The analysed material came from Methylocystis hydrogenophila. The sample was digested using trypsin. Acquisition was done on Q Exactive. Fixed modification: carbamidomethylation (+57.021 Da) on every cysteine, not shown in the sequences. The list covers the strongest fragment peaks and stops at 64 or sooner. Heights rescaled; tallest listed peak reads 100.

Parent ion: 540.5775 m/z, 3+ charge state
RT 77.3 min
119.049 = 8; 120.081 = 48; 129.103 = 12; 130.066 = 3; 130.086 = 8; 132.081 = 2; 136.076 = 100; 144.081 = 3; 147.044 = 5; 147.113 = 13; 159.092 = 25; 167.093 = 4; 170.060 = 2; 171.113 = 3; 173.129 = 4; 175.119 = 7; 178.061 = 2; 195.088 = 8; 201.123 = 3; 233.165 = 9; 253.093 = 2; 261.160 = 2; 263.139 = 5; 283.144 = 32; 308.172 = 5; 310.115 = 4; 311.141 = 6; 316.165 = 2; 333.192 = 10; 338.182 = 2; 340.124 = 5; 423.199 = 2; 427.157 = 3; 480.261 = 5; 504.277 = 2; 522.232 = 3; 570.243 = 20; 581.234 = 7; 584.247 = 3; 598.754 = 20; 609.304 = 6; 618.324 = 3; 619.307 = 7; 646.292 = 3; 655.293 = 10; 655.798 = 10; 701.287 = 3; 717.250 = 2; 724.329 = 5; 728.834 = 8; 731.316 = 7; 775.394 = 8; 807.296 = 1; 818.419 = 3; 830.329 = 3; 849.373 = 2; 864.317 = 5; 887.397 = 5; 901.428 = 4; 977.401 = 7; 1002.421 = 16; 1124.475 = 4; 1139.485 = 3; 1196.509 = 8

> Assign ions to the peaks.
147.11 = y1 +K | 333.19 = y2 +W | 480.26 = y3 +F | 609.30 = y4 +E | 724.33 = y5 +D | 887.40 = y6 +Y | 1002.42 = y7 +D | 1139.49 = y8 +H | 570.24 = y8++ | 1196.51 = y9 +G | 598.75 = y9++ | 655.29 = y10++ +I | 728.83 = y11++ +F | 311.14 = b2 +YF | 129.10 = y1-H2O | 130.09 = y1-NH3 | 316.17 = y2-NH3 | 646.29 = y10-H2O++ | 283.14 = a2 | 167.09 = int(GH-CO) | 171.11 = int(IG) | 195.09 = int(GH) | 233.17 = int(FI-CO) | 253.09 = int(HD) | 261.16 = int(FI) | 308.17 = int(IGH) | 310.12 = int(GHD) | 423.20 = int(IGHD) | 120.08 = imm F | 136.08 = imm Y | 159.09 = imm W | 655.80 = y10++ isotope

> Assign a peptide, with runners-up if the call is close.
* YFIGHDYDEFWK, 0.99

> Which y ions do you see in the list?
y1, y2, y3, y4, y5, y6, y7, y8, y9, y10 and y11.

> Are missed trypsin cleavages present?
Zero.